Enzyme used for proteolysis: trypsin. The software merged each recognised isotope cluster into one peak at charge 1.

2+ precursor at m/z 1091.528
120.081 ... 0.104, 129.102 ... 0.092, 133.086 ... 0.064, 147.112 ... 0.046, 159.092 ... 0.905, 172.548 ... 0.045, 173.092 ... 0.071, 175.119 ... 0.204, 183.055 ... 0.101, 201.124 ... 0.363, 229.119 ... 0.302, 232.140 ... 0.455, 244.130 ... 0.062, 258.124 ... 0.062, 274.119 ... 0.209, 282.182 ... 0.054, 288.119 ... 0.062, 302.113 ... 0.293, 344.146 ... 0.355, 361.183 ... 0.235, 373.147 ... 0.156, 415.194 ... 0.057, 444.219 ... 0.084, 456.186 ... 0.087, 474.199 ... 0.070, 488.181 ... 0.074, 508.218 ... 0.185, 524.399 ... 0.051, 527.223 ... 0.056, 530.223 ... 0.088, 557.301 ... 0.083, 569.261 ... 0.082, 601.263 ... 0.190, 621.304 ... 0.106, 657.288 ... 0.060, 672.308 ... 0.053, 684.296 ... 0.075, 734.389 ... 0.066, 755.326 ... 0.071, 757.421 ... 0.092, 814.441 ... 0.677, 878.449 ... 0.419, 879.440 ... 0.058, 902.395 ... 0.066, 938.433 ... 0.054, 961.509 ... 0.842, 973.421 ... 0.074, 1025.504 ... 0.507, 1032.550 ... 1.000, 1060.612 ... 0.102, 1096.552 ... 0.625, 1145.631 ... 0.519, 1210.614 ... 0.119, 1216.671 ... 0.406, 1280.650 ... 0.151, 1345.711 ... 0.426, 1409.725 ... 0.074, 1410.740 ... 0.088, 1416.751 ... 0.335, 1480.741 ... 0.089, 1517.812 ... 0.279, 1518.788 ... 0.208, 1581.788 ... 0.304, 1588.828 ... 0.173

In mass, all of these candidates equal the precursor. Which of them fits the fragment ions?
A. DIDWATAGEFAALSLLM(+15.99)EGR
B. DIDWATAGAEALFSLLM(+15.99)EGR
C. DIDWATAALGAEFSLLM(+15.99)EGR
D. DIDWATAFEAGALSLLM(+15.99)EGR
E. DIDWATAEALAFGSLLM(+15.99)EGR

(E)
Matched b and y ion counts: 13 for A, 13 for B, 13 for C, 13 for D and 19 for E.

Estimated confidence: 99%
Assignments: 120.081 [immonium F] | 159.092 [immonium W] | 173.092 [internal AT] | 175.119 [y1] | 201.124 [a2] | 229.119 [b2] | 232.140 [y2] | 244.130 [internal ATA] | 258.124 [internal WA] | 274.119 [internal DW-CO] | 302.113 [internal DW] | 344.146 [b3] | 361.183 [y3] | 444.219 [y4-CH4SO] | 474.199 [internal DWAT] | 508.218 [y4] | 530.223 [b4] | 557.301 [y5-CH4SO] | 601.263 [b5] | 621.304 [y5] | 684.296 [b6-H2O] | 734.389 [y6] | 755.326 [b7-H2O] | 757.421 [y7-CH4SO] | 814.441 [y8-CH4SO] | 878.449 [y8] | 902.395 [b8] | 961.509 [y9-CH4SO] | 973.421 [b9] | 1025.504 [y9] | 1032.550 [y10-CH4SO] | 1096.552 [y10] | 1145.631 [y11-CH4SO] | 1216.671 [y12-CH4SO] | 1280.650 [y12] | 1345.711 [y13-CH4SO] | 1409.725 [y13] | 1410.740 [y13 M+1] | 1416.751 [y14-CH4SO] | 1480.741 [y14] | 1581.788 [y15] | 1588.828 [y16-CH4SO]